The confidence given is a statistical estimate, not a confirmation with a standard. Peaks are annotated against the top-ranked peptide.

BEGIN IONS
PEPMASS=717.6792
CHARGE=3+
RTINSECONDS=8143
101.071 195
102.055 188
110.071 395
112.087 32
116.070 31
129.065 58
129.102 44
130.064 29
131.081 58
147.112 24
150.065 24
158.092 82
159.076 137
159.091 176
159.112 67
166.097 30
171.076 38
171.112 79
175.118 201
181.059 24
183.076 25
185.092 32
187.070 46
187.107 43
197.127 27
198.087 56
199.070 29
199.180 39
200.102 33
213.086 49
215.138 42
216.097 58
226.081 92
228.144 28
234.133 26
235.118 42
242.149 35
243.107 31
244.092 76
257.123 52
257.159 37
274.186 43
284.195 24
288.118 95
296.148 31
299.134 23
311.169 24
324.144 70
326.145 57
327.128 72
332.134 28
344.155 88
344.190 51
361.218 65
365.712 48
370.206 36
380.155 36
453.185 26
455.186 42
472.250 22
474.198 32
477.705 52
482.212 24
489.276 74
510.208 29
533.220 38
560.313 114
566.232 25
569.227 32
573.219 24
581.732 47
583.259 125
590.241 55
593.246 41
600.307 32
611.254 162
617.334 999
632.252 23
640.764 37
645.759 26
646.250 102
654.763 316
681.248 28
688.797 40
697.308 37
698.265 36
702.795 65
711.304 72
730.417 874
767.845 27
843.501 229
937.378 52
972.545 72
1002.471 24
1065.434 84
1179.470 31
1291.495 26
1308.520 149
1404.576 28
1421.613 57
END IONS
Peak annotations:
y1 175.118
y2 274.186
y3 361.218
y4 489.276
y5 560.313
y6 617.334
y7 730.417
y7++ 365.712
y8 843.501
y9 972.545
b2 159.076
b3 288.118
b4 474.198
b5 611.254
b8 937.378
b9 1065.434
b9++ 533.220
b10 1179.470
b10++ 590.241
b11 1308.520
b11++ 654.763
b12 1421.613
b12++ 711.304
b13++ 767.845
y1-NH3 158.092
y2-NH3 257.159
y3-NH3 344.190
y4-NH3 472.250
y6-NH3 600.307
b5-H2O 593.246
b10-NH3++ 581.732
b11-NH3 1291.495
b11-H2O++ 645.759
b11-NH3++ 646.250
b12-NH3 1404.576
b12-NH3++ 702.795
a2 131.081
a5 583.259
GA internal 129.065
SV-CO internal 159.112
IG internal 171.112
PD-CO internal 185.092
GE internal 187.070
SV internal 187.107
QS-H2O internal 198.087
AQ internal 200.102
PD internal 213.086
QS internal 216.097
NE-H2O internal 226.081
HP internal 235.118
IGA internal 242.149
NQ internal 243.107
NE internal 244.092
GAQ internal 257.123
IIG internal 284.195
WH-CO internal 296.148
WH internal 324.144
PDN internal 327.128
GAQS internal 344.155
IGAQ internal 370.206
EWH internal 453.185
PDNQ internal 455.186
GEWH internal 510.208
PDNQN internal 569.227
immonium Q 101.071
immonium E 102.055
immonium H 110.071
immonium R-NH3 112.087
immonium W 159.091
Ranking: {"TGEWHPDNQNEIIGAQSVR": "99%"}
Error: +0.8 ppm | Bonds covered: 15 of 18 | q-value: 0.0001 | Residues whose order the peaks leave open: T1-G2, P6-N8

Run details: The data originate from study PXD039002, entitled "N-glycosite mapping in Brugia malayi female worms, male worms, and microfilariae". The biological source of the sample is Brugia malayi. Experimental condition: material: whole worms; time: adult male; treatment: PNGase F deglycosylation in 18O water; extract: total tryptic peptides (no enrichment). Proteins were digested with trypsin. The mass spectrometer was Q Exactive.